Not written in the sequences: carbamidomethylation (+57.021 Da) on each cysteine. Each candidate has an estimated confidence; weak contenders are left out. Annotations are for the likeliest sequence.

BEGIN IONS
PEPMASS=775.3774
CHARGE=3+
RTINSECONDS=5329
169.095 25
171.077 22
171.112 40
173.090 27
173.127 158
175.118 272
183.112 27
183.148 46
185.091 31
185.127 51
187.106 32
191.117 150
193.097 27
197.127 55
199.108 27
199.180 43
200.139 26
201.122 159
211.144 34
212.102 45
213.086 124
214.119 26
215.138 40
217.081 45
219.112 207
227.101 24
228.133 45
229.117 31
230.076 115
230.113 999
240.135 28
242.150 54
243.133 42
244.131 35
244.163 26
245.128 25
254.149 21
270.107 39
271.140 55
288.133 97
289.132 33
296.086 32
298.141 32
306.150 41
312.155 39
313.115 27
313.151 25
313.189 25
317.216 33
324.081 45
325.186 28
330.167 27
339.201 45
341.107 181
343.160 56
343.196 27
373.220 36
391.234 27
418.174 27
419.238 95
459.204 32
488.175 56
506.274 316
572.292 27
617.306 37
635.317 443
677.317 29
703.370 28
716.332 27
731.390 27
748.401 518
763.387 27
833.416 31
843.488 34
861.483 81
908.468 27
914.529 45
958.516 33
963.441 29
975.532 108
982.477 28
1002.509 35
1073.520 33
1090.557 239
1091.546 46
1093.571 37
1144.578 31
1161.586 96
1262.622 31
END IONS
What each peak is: 175.12 y1, 419.24 y3, 506.27 y4, 635.32 y5, 748.40 y6, 861.48 y7, 975.53 y8, 1090.56 y9, 1161.59 y10, 1262.62 y11, 219.11 b2, 306.15 b3, 677.32 b6, 833.42 b8, 289.13 y2-NH3, 245.13 y4-NH3++, 617.31 y5-H2O, 731.39 y6-NH3, 843.49 y7-H2O, 958.52 y8-NH3, 1073.52 y9-NH3, 1144.58 y10-NH3, 572.29 y10-H2O++, 288.13 b3-H2O, 716.33 b7-H2O, 191.12 a2, 173.09 internal-TA, 173.13 internal-SI-CO, 183.11 internal-SI-H2O, 200.14 internal-NL-CO, 201.12 internal-SI, 214.12 internal-VN, 215.14 internal-IE-CO, 217.08 internal-DT, 228.13 internal-NL, 230.08 internal-ND, 243.13 internal-IE, 271.14 internal-GVN, 312.16 internal-SIE-H2O, 330.17 internal-SIE, 343.16 internal-DNL, 459.20 internal-SIEE
Candidate peptides:
- FASIEEGVNDTADNLLESIMR [0.99]
PTMs: none | Elemental formula: C98H158N26O37S | Theoretical neutral mass: 2323.1002 Da | Error: +4.4 ppm | Share of listed intensity explained: 59% | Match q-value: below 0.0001 | Source protein: inositol-3-phosphate synthase (PHATRDRAFT_45120, B7FWI9) | Location: 234-254 | Taxon: Phaeodactylum tricornutum | Observed mass: 2323.110 Da | Stretches of unproven order: F1-A2, I4-E6, G7-V8, N9-D10, I19-M20

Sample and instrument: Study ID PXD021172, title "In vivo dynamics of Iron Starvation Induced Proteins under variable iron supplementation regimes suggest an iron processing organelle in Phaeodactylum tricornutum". This sample is of Phaeodactylum tricornutum origin. Recorded for this sample: material: cells. Digest: trypsin. Measurements were performed with Q Exactive Plus as the instrument.